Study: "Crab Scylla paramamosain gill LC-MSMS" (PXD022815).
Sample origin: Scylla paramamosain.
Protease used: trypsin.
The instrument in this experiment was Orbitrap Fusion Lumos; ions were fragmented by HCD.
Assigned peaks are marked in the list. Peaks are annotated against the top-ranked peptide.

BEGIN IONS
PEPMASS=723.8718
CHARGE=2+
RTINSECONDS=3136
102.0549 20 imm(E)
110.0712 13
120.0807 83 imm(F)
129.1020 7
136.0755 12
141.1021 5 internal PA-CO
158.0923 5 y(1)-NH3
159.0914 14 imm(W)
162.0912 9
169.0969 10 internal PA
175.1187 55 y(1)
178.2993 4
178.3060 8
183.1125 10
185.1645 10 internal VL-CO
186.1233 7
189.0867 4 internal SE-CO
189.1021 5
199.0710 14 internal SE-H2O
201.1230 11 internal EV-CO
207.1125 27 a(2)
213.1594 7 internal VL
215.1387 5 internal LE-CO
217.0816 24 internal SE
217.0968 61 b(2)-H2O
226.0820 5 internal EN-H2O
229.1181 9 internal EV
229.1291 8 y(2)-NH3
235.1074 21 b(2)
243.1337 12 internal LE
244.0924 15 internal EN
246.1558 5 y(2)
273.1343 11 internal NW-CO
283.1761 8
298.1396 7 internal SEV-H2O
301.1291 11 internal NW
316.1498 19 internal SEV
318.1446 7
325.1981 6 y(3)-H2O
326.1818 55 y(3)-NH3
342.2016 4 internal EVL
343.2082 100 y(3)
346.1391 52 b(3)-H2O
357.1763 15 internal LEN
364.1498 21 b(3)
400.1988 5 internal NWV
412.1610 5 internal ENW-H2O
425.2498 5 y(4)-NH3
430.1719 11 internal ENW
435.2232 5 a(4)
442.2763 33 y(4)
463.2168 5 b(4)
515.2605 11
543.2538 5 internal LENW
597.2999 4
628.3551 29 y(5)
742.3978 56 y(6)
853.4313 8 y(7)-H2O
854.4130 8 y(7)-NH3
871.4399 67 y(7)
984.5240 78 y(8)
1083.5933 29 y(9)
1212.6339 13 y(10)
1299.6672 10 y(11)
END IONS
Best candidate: FSEVLENWVPAR
Confidence in the match: 99%
Modified residues: none
Theoretical neutral mass: 1445.7303 Da
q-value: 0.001
Neutral mass: 1445.729 Da
Order taken from the database: none